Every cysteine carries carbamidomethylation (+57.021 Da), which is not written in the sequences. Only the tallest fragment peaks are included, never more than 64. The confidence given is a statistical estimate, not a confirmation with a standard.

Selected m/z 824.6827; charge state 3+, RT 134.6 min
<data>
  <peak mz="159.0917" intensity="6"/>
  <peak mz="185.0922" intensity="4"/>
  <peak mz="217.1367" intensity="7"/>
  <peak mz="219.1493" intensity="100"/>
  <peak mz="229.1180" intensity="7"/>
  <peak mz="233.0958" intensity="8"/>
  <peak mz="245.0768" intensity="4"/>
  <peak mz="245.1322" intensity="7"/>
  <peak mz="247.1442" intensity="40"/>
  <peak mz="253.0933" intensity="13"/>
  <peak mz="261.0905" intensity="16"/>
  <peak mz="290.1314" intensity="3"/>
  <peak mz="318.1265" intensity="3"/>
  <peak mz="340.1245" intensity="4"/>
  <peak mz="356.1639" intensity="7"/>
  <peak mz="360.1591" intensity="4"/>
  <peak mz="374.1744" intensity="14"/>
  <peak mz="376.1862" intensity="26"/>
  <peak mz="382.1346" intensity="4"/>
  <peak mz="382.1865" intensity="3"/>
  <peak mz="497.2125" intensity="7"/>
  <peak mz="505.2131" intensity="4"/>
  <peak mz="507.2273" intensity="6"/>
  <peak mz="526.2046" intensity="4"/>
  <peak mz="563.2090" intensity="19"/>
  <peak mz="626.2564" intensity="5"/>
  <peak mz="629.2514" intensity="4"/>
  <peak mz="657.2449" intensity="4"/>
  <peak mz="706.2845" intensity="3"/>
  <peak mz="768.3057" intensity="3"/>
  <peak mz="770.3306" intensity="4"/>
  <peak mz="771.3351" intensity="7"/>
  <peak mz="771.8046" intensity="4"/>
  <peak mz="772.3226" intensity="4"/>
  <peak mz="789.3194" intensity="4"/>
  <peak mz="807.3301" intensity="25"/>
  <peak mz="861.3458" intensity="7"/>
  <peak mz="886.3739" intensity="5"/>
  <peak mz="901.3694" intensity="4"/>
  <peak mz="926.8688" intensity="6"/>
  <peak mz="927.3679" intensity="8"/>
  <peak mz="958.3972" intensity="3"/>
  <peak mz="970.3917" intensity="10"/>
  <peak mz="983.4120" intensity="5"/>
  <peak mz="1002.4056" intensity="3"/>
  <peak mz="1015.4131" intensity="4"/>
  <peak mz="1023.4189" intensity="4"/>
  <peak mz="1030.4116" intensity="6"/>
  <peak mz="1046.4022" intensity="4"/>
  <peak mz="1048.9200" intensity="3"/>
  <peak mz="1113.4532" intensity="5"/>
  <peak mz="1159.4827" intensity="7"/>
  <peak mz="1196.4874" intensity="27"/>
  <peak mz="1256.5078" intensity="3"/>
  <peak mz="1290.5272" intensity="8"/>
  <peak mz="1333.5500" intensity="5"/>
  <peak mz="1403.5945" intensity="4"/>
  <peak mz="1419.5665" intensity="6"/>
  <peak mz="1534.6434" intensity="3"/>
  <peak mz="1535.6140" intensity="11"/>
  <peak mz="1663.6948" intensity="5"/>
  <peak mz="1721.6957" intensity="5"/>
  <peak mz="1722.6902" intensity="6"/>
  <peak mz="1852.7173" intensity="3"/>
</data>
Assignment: FVEMLMWSDHPEYPFHDEY [firm, 99%]
Molecular formula: C116H150N24O33S2; Calculated mass: 2471.0239 Da; Precursor error: +1.0 ppm; Backbone bonds with an ion: 11 of 18; Precursor neutral mass: 2471.026 Da; Stretches of unproven order: F1-V2, S8-D9, P11-E12, P14-F15, H16-Y19
Identified fragments:
219.1493	a2
247.1442	b2
1196.4874	y9
376.1862	b3
807.3301	y6
563.2090	y4
261.0905	internal EM
374.1744	internal EML
253.0933	internal DH
1535.6140	y12
970.3917	y7
927.3679	y14(2+)+i
233.0958	internal EM-CO
861.3458	y13(2+)
356.1639	internal EML-H2O
497.2125	internal PFHD
217.1367	internal ML-CO
245.1322	internal ML
229.1180	internal VE
159.0917	imm. W
926.8688	y14(2+)
1722.6902	y13+i
507.2273	b4
1333.5500	y10
1721.6957	y13
626.2564	internal PFHDE
1113.4532	y17(2+)
983.4120	y15(2+)
526.2046	internal WSDH
382.1346	internal HDE
360.1591	internal VEM
340.1245	internal SDH
245.0768	internal DE
789.3194	y6-H2O
505.2131	internal EMLM
290.1314	internal MW-CO
318.1265	internal MW
382.1865	internal PFH
768.3057	y12(2+)
1048.9200	y16(2+)
1852.7173	y14

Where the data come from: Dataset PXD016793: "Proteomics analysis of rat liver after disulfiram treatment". The biological material was derived from Rattus norvegicus. Experimental condition: strain: Sprague-Dawley; material: liver; treatment: none (standard diet alone); dose: 0 mg/kg body weight; medium: standard diet; time: 12 weeks. For digestion, trypsin was used. Acquisition details: instrument Q Exactive, fragmentation HCD.